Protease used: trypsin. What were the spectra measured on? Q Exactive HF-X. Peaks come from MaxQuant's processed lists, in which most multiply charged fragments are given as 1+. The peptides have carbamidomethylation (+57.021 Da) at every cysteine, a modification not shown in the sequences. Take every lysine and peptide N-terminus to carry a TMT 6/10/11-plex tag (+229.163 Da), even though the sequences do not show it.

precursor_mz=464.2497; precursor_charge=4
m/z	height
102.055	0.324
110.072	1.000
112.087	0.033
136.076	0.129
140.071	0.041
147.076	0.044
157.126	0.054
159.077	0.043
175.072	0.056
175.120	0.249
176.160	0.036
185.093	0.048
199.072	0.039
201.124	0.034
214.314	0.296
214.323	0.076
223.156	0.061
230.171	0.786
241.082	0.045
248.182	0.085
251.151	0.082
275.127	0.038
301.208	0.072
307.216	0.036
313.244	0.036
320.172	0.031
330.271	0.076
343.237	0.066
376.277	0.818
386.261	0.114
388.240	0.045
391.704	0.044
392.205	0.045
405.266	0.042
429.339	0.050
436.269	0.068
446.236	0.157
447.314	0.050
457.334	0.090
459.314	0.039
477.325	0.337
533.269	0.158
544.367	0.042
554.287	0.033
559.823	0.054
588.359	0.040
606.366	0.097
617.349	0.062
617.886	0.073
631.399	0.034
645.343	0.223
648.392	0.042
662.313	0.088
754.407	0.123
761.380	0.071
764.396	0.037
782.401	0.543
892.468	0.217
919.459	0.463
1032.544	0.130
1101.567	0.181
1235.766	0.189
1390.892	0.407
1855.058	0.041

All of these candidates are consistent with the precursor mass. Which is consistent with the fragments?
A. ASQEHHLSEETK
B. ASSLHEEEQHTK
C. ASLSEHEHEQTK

It's A: ASQEHHLSEETK.

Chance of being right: 99%
Matched peaks:
* 102.055 = E immonium
* 110.072 = H immonium
* 201.124 = internal LS
* 223.156 = internal HL-28
* 230.171 = whole tag
* 251.151 = internal HL
* 275.127 = internal HH
* 301.208 = b1
* 376.277 = y1
* 388.240 = b2
* 391.704 = b5^2
* 392.205 = b5^2+i
* 459.314 = y2-18
* 477.325 = y2
* 588.359 = y3-18
* 606.366 = y3
* 617.349 = a4
* 645.343 = b4
* 754.407 = a5
* 764.396 = b5-18
* 782.401 = b5
* 919.459 = b6
* 1032.544 = b7
* 1101.567 = b8-18